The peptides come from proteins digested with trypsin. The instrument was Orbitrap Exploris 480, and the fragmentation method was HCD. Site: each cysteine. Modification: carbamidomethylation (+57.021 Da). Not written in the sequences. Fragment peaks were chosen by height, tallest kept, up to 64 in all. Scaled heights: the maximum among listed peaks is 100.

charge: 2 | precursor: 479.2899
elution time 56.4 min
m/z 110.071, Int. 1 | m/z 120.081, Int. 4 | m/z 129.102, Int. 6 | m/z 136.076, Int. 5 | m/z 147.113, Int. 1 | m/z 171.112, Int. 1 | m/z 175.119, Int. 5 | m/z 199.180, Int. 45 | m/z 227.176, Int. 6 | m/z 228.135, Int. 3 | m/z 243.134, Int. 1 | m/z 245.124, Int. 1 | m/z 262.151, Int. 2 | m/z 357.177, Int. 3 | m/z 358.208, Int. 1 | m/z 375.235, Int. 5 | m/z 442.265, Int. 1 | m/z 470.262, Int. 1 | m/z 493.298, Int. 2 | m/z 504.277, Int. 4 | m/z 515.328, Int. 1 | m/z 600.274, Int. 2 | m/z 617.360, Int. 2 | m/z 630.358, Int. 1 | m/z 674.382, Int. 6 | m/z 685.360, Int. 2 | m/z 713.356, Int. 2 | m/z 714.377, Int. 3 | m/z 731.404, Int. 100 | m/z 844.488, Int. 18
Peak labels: 175.119 [y1 +R]; 262.151 [y2 +S]; 375.235 [y3 +L]; 504.277 [y4 +E]; 617.360 [y5 +L]; 674.382 [y6 +G]; 731.404 [y7 +G]; 844.488 [y8 +I]; 227.176 [b2 +II]; 245.124 [y2-17]; 358.208 [y3-17]; 714.377 [y7-17]; 199.180 [a2]; 171.112 [int IG]; 228.135 [int IGG]; 243.134 [int LE]; 357.177 [int GGLE]
Sequence: IIGGLELSR (99%)
Modifications: none; Formula: C42H76N12O13; Calculated mass: 956.5655 Da; Precursor mass error: -0.2 ppm